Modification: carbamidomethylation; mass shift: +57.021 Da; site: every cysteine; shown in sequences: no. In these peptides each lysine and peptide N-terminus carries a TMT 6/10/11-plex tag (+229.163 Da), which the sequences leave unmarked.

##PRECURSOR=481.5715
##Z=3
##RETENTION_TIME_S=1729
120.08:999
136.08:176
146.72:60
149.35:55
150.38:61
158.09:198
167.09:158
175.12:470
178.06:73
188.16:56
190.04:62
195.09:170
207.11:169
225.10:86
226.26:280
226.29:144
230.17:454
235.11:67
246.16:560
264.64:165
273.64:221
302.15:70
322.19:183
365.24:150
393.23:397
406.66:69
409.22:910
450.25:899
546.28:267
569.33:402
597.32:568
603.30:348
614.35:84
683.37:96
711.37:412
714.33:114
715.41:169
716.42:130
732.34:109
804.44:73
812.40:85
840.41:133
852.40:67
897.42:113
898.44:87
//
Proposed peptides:
1. YGFNEGHSFR (confidence 99%)
Calculated mass: 1441.6942 Da
Error: -1.0 ppm
Intensity explained: 80%
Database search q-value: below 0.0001
Organism: Homo sapiens
Order not fixed by the main ion series: none
Identified fragments: F immonium = 120.08, Y immonium = 136.08, y1-17 = 158.09, int GH-28 = 167.09, y1 = 175.12, int GH = 195.09, int SF-28 = 207.11, int HS = 225.10, tag ion = 230.17, int SF = 235.11, y4-18(2+) = 264.64, y4(2+) = 273.64, y5(2+) = 302.15, y2 = 322.19, a1 = 365.24, b1 = 393.23, y3 = 409.22, b2 = 450.25, y4 = 546.28, a3 = 569.33, b3 = 597.32, y5 = 603.30, a4 = 683.37, b4 = 711.37, y6-18 = 714.33, y6 = 732.34, b5 = 840.41, b6 = 897.42

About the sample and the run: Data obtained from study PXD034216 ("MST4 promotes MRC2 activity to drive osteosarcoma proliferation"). This sample is of Homo sapiens origin. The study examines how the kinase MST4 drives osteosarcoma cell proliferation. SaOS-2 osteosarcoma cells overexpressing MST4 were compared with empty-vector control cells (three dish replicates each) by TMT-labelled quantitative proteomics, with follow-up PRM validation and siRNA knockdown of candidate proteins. Experimental condition: strain: SaOS-2; material: osteosarcoma cells; tmt mix: MST4 overexpression and empty vector control, three replicates each. The digest was prepared with trypsin. Fragment spectra were generated by HCD and measured on Orbitrap Fusion.